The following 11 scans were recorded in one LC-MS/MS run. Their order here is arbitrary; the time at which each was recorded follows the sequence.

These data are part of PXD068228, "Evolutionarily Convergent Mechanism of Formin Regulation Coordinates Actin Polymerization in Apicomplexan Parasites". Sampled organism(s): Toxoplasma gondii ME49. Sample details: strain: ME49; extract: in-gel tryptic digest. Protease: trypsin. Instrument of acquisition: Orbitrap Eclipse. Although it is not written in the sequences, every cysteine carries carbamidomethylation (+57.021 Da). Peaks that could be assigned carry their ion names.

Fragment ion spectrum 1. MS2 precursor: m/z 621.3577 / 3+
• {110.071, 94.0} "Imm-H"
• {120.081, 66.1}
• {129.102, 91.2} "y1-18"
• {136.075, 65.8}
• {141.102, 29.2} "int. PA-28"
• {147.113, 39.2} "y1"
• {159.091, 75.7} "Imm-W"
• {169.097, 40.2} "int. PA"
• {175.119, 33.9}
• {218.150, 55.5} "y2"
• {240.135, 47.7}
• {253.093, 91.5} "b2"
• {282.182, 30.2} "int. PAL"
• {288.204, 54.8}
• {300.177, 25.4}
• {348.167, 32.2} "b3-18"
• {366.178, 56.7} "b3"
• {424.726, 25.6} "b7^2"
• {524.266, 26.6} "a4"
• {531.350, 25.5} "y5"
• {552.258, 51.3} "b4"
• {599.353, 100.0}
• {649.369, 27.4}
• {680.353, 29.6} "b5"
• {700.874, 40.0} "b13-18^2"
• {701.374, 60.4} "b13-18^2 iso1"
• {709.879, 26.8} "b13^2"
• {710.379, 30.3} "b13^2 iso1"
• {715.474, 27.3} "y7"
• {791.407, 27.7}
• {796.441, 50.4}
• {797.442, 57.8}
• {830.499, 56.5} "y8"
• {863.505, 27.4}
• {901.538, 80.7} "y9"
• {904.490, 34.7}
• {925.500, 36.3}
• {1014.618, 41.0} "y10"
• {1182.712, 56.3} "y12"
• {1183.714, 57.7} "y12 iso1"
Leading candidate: HDLWKPALADALSLIAK
Conf.: confident
Elution time: 99.7 minutes

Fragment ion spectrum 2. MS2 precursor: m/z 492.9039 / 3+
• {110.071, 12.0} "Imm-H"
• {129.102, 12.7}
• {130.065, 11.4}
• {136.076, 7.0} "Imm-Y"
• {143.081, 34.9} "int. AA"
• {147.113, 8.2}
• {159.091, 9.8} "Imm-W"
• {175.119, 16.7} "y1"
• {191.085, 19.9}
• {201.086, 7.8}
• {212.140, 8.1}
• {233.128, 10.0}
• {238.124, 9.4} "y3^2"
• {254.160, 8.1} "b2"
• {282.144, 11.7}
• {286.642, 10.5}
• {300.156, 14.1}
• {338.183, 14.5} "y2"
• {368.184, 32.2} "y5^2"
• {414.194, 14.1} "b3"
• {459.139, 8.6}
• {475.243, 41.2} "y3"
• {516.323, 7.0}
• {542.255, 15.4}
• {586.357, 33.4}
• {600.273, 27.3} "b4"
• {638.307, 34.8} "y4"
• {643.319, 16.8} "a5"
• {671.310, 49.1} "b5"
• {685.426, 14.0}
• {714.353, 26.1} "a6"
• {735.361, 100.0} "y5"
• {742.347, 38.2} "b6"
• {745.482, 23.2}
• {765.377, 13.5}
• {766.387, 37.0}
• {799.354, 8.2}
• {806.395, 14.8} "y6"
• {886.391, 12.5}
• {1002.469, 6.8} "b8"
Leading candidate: RPCWAAPYHYR
Conf.: confident
Elution time: 30.4 minutes

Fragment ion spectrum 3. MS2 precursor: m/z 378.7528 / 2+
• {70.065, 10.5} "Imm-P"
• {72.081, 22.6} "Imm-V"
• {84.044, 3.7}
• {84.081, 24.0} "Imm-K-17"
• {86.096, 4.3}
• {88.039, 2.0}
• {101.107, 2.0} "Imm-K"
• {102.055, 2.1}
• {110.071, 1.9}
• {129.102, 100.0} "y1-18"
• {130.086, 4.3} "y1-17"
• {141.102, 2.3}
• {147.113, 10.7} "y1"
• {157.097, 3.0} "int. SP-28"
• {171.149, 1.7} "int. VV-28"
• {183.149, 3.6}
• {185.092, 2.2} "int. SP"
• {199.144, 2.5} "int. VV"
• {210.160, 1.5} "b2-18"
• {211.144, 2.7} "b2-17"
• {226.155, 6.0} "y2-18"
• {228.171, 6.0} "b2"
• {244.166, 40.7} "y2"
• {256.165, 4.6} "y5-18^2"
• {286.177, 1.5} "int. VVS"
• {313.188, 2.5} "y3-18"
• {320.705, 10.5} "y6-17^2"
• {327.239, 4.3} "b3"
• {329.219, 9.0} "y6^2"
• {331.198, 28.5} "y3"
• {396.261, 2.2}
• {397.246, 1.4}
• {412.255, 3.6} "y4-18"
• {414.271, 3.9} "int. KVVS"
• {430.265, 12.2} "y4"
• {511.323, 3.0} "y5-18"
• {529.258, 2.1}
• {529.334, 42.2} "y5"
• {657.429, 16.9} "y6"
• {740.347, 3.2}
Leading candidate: VKVVSPK
Conf.: confident
Elution time: 12.6 minutes

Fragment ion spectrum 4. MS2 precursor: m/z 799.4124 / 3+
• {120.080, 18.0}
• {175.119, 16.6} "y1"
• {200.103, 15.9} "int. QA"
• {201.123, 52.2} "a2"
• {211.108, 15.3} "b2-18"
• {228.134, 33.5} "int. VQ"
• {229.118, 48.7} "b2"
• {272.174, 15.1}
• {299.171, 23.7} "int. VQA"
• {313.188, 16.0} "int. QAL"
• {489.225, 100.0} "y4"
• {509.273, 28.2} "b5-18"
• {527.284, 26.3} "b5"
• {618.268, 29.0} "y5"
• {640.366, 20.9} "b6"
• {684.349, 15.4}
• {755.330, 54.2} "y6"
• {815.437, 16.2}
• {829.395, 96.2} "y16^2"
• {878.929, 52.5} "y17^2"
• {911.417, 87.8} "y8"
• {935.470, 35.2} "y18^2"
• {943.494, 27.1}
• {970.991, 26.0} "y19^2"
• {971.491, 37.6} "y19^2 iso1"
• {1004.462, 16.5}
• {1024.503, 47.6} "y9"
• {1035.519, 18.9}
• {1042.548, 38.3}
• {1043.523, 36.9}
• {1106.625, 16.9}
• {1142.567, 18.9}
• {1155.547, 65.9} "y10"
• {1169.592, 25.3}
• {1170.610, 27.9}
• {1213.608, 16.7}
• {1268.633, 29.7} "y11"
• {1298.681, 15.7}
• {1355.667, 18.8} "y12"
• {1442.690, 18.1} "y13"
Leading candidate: EVVQALVGSASSIMLGVHEPGCR
Conf.: fairly confident
Elution time: 96.1 minutes

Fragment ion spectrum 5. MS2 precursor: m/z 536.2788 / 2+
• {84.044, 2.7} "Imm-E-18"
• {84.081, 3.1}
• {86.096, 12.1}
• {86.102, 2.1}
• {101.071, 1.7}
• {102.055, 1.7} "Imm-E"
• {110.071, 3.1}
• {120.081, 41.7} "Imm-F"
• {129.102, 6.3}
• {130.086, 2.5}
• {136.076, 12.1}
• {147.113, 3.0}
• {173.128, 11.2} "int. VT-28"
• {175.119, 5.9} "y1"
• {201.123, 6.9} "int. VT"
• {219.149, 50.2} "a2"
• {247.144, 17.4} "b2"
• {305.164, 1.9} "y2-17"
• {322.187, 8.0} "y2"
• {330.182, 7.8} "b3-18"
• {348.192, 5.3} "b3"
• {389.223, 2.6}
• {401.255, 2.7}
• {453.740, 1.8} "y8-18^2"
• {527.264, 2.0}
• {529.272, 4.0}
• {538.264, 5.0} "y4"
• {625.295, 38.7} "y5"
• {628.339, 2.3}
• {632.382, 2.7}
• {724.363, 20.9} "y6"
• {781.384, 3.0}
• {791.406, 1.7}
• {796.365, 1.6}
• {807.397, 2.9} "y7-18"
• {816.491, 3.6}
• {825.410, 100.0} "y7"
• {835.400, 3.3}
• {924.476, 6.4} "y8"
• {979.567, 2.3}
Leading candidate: FVTVSSEFR
Conf.: confident
Elution time: 52.4 minutes

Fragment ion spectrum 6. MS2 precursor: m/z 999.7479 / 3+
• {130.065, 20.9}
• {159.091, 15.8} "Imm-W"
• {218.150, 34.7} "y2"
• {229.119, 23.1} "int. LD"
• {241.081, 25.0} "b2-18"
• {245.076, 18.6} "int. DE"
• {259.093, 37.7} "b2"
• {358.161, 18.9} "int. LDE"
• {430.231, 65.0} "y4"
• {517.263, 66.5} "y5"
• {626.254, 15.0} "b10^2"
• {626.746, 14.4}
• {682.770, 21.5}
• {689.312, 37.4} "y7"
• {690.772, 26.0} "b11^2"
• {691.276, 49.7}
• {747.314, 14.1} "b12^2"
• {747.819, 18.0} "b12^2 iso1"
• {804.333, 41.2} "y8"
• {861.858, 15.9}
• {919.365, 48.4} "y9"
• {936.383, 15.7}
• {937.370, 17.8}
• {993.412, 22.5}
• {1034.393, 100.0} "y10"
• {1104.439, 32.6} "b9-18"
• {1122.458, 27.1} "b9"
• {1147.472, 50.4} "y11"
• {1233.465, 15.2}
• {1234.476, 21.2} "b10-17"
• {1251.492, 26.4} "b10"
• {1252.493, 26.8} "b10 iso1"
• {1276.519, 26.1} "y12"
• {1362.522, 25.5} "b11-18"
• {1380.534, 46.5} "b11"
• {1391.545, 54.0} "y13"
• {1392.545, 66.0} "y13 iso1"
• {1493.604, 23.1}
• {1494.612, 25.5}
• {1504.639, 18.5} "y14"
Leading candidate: EEEPAHENWEELLDELDDDGDSPDAK
Conf.: confident
Elution time: 97.3 minutes

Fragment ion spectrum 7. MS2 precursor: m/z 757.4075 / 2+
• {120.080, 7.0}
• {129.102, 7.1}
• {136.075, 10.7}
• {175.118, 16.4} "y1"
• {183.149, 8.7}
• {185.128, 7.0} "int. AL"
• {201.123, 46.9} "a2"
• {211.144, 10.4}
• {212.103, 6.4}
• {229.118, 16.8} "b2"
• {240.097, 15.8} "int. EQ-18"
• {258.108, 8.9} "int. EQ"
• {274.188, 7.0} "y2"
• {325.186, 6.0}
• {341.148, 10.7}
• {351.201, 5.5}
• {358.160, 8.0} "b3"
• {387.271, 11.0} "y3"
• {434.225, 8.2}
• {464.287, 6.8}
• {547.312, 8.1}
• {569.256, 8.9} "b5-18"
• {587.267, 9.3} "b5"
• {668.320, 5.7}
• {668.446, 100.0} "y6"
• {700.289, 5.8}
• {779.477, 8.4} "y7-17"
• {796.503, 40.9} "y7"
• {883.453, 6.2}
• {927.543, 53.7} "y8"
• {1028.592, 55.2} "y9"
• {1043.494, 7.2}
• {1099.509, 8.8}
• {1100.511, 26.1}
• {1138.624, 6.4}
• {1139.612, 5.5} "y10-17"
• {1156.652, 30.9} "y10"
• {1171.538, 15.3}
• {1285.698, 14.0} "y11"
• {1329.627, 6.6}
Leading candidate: DIEQTMQPALLVR
Conf.: confident
Elution time: 81.1 minutes

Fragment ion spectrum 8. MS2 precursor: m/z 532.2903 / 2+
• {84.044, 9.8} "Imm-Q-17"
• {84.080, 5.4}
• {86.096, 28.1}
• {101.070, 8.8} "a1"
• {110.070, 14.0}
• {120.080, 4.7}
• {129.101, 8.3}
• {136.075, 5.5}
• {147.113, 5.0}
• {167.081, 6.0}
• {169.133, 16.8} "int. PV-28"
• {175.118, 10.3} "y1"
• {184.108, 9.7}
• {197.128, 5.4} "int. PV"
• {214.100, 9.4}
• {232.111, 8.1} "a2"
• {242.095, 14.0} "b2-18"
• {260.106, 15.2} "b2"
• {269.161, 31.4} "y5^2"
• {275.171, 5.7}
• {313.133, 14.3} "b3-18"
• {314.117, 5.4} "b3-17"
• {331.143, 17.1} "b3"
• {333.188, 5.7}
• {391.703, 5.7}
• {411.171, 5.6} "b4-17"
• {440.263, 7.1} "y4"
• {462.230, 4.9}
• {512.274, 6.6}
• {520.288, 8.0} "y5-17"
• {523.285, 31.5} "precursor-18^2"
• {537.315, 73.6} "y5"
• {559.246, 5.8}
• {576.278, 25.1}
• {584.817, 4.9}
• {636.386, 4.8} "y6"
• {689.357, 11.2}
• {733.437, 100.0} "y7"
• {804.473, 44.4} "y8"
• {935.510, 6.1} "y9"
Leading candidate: QMAPVPPAPR
Conf.: confident
Probably co-isolated: AAM(ox)CTLNQLNEGTR (3+), giving y3 333.188, y4 462.230, y5 576.278, y6 689.357
Elution time: 33.6 minutes

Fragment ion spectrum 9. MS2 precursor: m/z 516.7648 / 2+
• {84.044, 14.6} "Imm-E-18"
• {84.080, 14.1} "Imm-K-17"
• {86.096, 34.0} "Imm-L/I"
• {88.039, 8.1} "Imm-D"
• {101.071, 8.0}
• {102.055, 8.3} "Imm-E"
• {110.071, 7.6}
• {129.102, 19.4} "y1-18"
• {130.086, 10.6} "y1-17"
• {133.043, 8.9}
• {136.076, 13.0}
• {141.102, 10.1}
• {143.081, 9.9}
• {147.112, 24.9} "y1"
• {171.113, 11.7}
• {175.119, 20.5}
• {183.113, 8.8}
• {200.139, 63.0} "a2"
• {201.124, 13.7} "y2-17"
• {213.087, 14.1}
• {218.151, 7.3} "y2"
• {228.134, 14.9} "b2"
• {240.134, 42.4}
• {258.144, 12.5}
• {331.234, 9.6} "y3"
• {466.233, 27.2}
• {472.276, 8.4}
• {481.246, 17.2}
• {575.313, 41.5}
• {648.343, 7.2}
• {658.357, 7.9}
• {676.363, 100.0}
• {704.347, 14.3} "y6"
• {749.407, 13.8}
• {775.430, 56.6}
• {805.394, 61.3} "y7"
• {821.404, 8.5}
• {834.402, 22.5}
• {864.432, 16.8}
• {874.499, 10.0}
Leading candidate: NLTEDELAK
Conf.: confident
Elution time: 28.4 minutes

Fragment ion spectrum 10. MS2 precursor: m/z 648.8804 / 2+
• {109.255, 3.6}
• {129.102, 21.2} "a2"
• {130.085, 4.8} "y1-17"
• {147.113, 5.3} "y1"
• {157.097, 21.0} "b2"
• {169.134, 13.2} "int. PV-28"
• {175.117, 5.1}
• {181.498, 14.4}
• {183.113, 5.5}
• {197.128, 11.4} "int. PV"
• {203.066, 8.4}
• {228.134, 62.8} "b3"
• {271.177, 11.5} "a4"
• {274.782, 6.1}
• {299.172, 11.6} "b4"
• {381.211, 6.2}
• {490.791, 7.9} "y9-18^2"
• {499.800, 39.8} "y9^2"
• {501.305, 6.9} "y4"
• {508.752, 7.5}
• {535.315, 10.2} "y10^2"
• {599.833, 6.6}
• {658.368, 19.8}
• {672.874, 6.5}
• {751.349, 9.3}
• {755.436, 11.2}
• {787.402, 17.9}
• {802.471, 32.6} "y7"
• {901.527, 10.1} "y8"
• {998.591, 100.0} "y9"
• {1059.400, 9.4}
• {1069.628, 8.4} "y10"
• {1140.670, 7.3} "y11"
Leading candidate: GVAAPVTTVEKPK
Conf.: confident
Elution time: 23.9 minutes

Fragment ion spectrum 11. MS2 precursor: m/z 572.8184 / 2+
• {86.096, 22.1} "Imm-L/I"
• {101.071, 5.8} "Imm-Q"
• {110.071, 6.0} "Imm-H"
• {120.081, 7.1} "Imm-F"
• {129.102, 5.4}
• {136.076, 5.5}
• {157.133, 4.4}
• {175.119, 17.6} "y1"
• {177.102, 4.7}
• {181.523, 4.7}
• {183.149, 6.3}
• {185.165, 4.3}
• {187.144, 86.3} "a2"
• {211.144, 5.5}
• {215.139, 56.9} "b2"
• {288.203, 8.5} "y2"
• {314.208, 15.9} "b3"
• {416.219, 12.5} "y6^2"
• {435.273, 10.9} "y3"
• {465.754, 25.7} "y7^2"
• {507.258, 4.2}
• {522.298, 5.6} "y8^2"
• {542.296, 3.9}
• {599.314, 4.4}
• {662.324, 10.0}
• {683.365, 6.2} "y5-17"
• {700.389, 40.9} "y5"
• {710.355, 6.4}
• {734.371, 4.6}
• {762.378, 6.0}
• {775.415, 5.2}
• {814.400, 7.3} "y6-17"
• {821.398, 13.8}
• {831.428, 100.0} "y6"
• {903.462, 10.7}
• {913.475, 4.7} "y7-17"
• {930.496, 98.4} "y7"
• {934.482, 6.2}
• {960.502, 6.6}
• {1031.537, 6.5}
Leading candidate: TLVMQHFLR
Conf.: confident
Elution time: 53.5 minutes